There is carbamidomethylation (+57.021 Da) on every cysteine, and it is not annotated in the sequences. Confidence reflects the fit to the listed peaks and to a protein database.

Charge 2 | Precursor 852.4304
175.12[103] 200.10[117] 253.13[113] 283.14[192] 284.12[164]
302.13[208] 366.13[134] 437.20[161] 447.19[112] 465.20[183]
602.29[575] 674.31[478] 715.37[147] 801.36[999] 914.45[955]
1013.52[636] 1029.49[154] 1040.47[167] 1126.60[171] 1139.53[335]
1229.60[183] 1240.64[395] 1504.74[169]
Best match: QATYNLVLPNSACPR
Posterior probability: 99%
Elemental formula: C73H118N22O23S | Monoisotopic mass: 1702.8461 Da | Precursor error: +0.1 ppm | Share of listed intensity explained: 66% | Cleavages seen: 7 of 14 | Protein match: Prepilin leader peptidase/N-methyltransferase (pilD, P22610) | Residues: 60-74
Fragment assignments: y1 at 175.12, y7 at 801.36, y8 at 914.45, y9 at 1013.52, y10 at 1126.60, y11 at 1240.64, y13 at 1504.74, b2 at 200.10, b3-18 at 283.14, b3-17 at 284.12, b4-17 at 447.19, b6-17 at 674.31

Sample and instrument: Taxon: Pseudomonas aeruginosa PAO1. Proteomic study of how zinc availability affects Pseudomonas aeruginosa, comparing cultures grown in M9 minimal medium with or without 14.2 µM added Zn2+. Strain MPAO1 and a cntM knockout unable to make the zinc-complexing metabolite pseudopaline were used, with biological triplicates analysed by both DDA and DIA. Sample conditions: material: cells; medium: M9 minimal medium; time: 16 h (mid-log phase). Protease used: trypsin. MS/MS acquired on Q Exactive.